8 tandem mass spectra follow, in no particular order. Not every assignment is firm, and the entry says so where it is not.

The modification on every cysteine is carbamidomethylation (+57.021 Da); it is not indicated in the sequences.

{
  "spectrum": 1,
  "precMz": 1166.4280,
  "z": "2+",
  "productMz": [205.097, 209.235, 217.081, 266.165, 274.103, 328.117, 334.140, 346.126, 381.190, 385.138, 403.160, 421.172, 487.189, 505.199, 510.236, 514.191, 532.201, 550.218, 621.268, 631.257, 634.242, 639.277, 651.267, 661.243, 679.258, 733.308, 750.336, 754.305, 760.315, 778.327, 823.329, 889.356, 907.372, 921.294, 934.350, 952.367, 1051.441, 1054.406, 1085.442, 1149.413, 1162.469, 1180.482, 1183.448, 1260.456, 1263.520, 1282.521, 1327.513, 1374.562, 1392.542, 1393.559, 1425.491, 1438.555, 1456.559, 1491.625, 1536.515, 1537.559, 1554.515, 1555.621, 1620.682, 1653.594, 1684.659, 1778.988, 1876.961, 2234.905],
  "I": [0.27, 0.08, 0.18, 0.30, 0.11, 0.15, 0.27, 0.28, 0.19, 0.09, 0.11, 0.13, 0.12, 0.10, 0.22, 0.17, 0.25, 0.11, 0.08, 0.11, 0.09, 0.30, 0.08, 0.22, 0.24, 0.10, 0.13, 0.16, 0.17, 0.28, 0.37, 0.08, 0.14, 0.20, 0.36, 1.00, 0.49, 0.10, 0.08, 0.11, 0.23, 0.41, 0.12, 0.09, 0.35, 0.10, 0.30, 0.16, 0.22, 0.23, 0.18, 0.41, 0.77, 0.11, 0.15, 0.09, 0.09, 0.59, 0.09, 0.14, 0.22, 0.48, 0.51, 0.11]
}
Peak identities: nothing assigned
Possible identities: unidentified
Observed mass: 2330.841 Da

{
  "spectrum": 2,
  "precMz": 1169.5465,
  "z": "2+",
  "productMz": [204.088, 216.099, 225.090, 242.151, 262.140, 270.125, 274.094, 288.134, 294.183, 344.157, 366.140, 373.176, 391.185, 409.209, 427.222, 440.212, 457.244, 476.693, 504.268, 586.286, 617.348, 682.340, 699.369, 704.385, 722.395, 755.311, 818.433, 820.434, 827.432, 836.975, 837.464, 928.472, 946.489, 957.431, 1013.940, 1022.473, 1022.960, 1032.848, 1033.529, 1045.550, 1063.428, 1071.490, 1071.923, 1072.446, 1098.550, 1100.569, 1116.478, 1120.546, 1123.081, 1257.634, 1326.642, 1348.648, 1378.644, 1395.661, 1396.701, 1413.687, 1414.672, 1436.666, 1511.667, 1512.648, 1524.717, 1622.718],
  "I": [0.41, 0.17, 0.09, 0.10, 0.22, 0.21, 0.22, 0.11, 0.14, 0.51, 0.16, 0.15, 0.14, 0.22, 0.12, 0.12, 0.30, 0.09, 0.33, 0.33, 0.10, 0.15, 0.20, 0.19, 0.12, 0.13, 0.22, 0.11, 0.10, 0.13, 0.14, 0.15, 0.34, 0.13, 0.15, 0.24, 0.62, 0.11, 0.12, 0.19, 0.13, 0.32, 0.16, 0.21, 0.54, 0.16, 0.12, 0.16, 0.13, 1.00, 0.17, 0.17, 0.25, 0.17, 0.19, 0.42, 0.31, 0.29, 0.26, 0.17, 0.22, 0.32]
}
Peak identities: b2 = 216.099; internal QI = 242.151; y2 = 262.140; b3 = 344.157; y3-H2O = 373.176; y3 = 391.185; b4-NH3 = 440.212; b4 = 457.244; y4 = 504.268; b5 = 586.286; y5 = 617.348; b6-NH3 = 682.340; b6 = 699.369; y6 = 704.385; y7 = 818.433; b7 = 827.432; y8-H2O = 928.472; y8 = 946.489; y9 = 1045.550; prec-H3PO4²⁺ = 1120.546; y11 = 1257.634; y12-H3PO4 = 1326.642; y13-H3PO4 = 1413.687; y13 = 1511.667; y14-NH3 = 1622.718
Possible identities:
  NTQIELQSS[+79.9663]PDVQNSLLEDK [95%]
Precursor mass error: +2.0 ppm
Explained intensity: 46%
Organism: Homo sapiens
Observed mass: 2337.078 Da

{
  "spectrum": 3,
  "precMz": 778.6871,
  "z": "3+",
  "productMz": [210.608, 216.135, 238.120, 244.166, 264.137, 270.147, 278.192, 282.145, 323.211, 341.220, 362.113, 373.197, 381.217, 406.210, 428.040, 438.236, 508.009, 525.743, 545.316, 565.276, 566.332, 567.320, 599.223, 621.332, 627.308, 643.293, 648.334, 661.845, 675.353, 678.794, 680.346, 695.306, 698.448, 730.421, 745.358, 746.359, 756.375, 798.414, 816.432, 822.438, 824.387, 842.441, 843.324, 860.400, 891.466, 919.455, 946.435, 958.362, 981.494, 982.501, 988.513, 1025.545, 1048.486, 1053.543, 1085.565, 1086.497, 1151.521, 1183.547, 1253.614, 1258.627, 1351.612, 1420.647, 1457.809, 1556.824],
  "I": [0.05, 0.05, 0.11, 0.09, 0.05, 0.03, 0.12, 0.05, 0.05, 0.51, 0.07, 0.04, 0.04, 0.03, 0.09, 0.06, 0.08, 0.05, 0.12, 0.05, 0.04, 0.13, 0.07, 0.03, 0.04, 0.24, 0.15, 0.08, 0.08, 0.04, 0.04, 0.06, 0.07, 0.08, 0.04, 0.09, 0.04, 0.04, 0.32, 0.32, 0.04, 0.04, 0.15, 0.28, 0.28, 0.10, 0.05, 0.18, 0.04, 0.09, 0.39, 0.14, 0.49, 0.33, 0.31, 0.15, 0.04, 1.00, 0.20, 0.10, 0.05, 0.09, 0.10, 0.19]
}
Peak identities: internal SK = 216.135; y2 = 244.166; internal PTA = 270.147; y3-H2O = 323.211; y3 = 341.220; internal PPS[+79.9663] = 362.113; b7²⁺ = 373.197; internal PTAPA = 438.236; y5 = 567.320; y6-NH3 = 621.332; b6 = 648.334; y15-H3PO4²⁺ = 746.359; b8-H2O = 798.414; b8 = 816.432; y8 = 822.438; y9-H3PO4 = 891.466; b10-H3PO4 = 982.501; y10-H3PO4 = 988.513; b11-H3PO4 = 1053.543; y11-H3PO4 = 1085.565; y10 = 1086.497; b11 = 1151.521; y11 = 1183.547; y14-H3PO4 = 1420.647
Possible identities:
  YSKPTAPAPS[+79.9663]APPS[+79.9663]PSAPEPPK [98%]
Precursor mass error: +0.5 ppm
Explained intensity: 54%
Organism: Homo sapiens
Observed mass: 2333.039 Da

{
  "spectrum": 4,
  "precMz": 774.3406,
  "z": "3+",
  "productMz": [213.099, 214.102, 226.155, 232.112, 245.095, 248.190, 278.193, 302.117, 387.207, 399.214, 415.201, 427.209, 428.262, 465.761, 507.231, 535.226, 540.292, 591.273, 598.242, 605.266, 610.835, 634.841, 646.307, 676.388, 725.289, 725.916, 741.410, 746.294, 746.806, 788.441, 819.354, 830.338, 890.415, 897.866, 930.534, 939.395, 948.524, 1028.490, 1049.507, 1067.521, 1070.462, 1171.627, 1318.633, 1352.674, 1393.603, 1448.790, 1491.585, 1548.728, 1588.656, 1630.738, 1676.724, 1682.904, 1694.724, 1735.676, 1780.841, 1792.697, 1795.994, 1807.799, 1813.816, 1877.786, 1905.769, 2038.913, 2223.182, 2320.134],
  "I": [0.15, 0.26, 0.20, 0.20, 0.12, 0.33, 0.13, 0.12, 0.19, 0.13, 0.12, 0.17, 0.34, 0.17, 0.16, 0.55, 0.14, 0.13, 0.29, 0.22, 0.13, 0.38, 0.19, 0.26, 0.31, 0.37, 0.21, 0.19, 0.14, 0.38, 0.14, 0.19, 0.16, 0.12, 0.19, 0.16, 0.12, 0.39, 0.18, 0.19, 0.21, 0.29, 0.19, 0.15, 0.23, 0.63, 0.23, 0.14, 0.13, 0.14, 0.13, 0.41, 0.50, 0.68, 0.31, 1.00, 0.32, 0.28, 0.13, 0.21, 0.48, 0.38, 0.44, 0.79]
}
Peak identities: nothing assigned
Possible identities: not identified
Observed mass: 2320.000 Da

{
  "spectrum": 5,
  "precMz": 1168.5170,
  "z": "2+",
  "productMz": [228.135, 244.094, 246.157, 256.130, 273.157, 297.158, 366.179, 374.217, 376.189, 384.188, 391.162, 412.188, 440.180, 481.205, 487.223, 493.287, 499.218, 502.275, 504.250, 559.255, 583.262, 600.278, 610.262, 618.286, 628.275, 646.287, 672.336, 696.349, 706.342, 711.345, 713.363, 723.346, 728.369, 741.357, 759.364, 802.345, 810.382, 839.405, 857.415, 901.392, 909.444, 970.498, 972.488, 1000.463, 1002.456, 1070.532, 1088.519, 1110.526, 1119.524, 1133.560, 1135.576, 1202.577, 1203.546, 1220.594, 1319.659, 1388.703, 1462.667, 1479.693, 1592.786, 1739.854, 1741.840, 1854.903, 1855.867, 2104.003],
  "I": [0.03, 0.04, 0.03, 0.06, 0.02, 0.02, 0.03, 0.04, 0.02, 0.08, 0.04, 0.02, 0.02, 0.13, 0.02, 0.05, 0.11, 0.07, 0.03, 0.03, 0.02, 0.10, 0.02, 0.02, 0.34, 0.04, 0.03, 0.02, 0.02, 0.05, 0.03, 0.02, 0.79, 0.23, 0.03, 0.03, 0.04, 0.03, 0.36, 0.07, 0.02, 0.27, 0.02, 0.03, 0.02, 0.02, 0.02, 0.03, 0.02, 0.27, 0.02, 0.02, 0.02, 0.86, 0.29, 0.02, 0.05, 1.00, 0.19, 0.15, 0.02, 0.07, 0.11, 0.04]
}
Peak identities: internal VQ = 228.135; internal QD = 244.094; y2 = 246.157; b3-H3PO4 = 256.130; y3 = 374.217; internal DFI = 376.189; b4-H3PO4 = 384.188; internal QDF = 391.162; b5-H3PO4 = 499.218; y4 = 502.275; internal QDFI = 504.250; b6-H3PO4 = 646.287; y6-NH3 = 711.345; y6 = 728.369; b7-H3PO4 = 759.364; y7-H2O = 839.405; y7 = 857.415; y8 = 970.498; prec-H3PO4²⁺ = 1119.524; y9 = 1133.560; y10-H2O = 1202.577; y10 = 1220.594; y11 = 1319.659; y12-NH3 = 1462.667; y12 = 1479.693; y13 = 1592.786; y14 = 1739.854
Possible identities:
  S[+79.9663]SVQDFICVSYLEPEQQAR [55%]
  SS[+79.9663]VQDFICVSYLEPEQQAR [40%]
Too few site-determining ions to place the modification firmly.
Organism: Homo sapiens
Observed mass: 2335.019 Da

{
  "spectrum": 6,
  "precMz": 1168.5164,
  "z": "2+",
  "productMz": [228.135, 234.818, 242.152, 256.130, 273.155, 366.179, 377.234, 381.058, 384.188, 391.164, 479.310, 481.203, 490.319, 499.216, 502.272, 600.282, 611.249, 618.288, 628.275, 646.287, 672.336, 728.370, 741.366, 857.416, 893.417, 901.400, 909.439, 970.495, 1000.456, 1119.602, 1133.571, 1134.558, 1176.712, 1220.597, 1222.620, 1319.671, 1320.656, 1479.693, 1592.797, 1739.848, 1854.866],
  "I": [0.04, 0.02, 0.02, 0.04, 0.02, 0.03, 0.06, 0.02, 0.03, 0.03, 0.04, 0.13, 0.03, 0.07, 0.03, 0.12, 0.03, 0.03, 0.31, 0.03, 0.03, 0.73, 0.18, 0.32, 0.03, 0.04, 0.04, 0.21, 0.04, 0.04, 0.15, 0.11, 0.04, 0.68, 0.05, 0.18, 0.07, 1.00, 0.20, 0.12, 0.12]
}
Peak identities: internal VQ = 228.135; b3-H3PO4 = 256.130; b4-H3PO4 = 384.188; internal QDF = 391.164; b5-H3PO4 = 499.216; y4 = 502.272; b6-H3PO4 = 646.287; y6 = 728.370; y7 = 857.416; y8 = 970.495; y9 = 1133.571; y10 = 1220.597; y11 = 1319.671; y12 = 1479.693; y13 = 1592.797; y14 = 1739.848; y15 = 1854.866
Possible identities:
  S[+79.9663]SVQDFICVSYLEPEQQAR [60%]
  SS[+79.9663]VQDFICVSYLEPEQQAR [40%]
Too few site-determining ions to place the modification firmly.
Organism: Homo sapiens
Observed mass: 2335.018 Da

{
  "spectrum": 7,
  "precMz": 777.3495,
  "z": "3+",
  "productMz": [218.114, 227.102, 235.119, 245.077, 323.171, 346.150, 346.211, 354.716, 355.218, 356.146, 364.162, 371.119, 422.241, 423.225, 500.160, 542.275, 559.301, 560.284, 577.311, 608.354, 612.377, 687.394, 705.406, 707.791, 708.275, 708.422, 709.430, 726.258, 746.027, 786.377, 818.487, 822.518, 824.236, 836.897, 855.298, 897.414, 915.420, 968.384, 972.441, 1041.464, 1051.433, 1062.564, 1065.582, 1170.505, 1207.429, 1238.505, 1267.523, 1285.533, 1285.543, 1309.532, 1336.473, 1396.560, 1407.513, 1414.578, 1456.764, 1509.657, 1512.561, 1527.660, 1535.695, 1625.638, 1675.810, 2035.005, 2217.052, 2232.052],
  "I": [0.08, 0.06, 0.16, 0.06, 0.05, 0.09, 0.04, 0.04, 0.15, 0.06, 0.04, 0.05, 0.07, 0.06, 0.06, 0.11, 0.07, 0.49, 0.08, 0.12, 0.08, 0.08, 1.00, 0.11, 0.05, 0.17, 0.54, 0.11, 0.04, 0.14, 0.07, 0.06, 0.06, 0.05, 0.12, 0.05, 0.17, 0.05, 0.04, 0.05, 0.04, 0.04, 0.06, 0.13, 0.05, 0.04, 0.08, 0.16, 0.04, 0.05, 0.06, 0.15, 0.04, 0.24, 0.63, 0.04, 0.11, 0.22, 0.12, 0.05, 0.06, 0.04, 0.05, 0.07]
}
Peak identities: internal PE = 227.102; b2 = 235.119; internal ED = 245.077; internal PPQ = 323.171; b3-H2O = 346.150; internal PEE = 356.146; b3 = 364.162; internal PPQV = 422.241; internal PEPV = 423.225; b5-H2O = 542.275; internal PPQVH = 559.301; b5 = 560.284; y5 = 608.354; y6 = 705.406; b13-H3PO4²⁺ = 707.791; b7 = 786.377; y7 = 818.487; y15-H3PO4²⁺ = 836.897; b8-H2O = 897.414; b8 = 915.420; b9 = 972.441; b10-H3PO4 = 1041.464; y9 = 1062.564; b11-H3PO4 = 1170.505; b12-H3PO4 = 1285.533; b13-H3PO4 = 1414.578; b13 = 1512.561; b14-H3PO4 = 1527.660; b14 = 1625.638
Possible identities:
  HPEPVPEEGS[+79.9663]EDELPPQVHK [99%]
Precursor mass error: +0.1 ppm
Explained intensity: 54%
Organism: Homo sapiens
Observed mass: 2329.027 Da

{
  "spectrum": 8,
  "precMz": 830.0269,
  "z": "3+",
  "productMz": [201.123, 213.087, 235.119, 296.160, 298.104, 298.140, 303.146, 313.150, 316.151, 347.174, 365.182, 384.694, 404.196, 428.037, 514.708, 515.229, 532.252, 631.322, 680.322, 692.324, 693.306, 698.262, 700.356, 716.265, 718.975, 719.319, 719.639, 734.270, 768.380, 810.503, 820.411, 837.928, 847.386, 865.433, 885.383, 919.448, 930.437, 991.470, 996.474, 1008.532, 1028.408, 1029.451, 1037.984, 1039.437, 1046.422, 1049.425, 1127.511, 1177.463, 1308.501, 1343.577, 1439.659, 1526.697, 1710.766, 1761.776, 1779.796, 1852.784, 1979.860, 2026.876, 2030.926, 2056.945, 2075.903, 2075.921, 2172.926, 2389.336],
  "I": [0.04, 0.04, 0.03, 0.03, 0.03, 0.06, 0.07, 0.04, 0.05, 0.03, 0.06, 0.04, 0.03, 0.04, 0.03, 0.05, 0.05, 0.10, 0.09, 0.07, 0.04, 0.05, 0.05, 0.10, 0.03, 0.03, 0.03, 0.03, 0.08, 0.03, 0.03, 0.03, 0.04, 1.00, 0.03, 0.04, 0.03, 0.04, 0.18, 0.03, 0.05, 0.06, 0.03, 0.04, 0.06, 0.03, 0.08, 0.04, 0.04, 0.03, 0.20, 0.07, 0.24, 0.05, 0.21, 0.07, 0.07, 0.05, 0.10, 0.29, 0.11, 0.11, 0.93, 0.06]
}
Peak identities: b2 = 201.123; internal DP = 213.087; internal PH = 235.119; internal PPT = 296.160; b3-H2O = 298.140; y2 = 303.146; internal PSQ = 313.150; b3 = 316.151; y6²⁺ = 384.694; y3 = 404.196; y4-NH3 = 515.229; y4 = 532.252; y5 = 631.322; b7-H3PO4 = 680.322; internal PHVQTH = 700.356; y6 = 768.380; y15-NH3²⁺ = 847.386; y7 = 865.433; y8 = 996.474; y19-H3PO4²⁺ = 1037.984; b10 = 1049.425; y9 = 1127.511; y12 = 1439.659; y13 = 1526.697; y15 = 1710.766; y16-H3PO4 = 1779.796; y19 = 2172.926
Possible identities:
  LSDPPTS[+79.9663]PSSPSQMMPHVQTHF [90%]
  LSDPPT[+79.9663]SPSSPSQMMPHVQTHF [5%]
Too few site-determining ions to place the modification firmly.
Precursor mass error: -0.5 ppm
Explained intensity: 65%
Organism: Homo sapiens
Observed mass: 2487.059 Da

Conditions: Sample species: Homo sapiens. The study asks why CD22BBz CAR T-cells respond poorly to antigen-low leukemia, using SILAC phosphoproteomics. CD22BBz CAR Jurkat cells were co-incubated for 15 minutes with NALM6 cells expressing wild-type or low CD22. Heavy and light CAR-Jurkat cells were mixed per replicate, with label-flip in two of four replicates. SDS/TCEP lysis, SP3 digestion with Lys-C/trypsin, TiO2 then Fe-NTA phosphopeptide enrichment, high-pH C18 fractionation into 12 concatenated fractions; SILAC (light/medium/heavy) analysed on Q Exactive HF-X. The digestion used trypsin. Recorded on Q Exactive HF-X. Note that fragments of known charge are reported as if singly charged.